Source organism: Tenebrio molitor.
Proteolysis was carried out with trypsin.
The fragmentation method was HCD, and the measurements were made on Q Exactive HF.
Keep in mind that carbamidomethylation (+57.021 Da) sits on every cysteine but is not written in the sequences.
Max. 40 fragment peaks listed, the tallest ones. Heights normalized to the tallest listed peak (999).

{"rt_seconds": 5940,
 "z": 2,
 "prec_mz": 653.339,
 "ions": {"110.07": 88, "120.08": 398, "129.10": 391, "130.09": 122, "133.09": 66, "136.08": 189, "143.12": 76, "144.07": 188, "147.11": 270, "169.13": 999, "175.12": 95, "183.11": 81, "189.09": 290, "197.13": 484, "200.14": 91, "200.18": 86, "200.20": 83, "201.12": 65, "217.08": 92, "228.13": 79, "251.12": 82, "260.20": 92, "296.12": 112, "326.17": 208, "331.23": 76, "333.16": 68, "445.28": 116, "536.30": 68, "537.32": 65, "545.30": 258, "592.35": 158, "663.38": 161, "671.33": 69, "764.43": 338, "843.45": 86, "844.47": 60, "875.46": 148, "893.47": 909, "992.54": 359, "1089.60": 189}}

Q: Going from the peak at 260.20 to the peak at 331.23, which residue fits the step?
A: Difference 71.03, in line with alanine (A) (residue mass 71.04).

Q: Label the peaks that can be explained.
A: y1 +K (147.11) | y2 +L (260.20) | y3 +A (331.23) | y4 +N (445.28) | y5 +F (592.35) | y6 +A (663.38) | y7 +T (764.43) | y8 +E (893.47) | y9 +V (992.54) | y10 +P (1089.60) | y10(2+) (545.30) | b2 +DT (217.08) | y1-H2O (129.10) | y1-NH3 (130.09) | y8-H2O (875.46) | y10-H2O(2+) (536.30) | b3-H2O (296.12) | a2 (189.09) | int(PV-CO) (169.13) | int(PV) (197.13) | int(PVE) (326.17) | int(AFN) (333.16) | imm. F (120.08)

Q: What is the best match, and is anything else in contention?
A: DTPVETAFNALK (almost certain)

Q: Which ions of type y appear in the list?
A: y1, y2, y3, y4, y5, y6, y7, y8, y9 and y10.

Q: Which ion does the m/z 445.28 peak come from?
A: The ion at m/z 445.28 is y4, corresponding to the last 4 residues (NALK), charge 1+.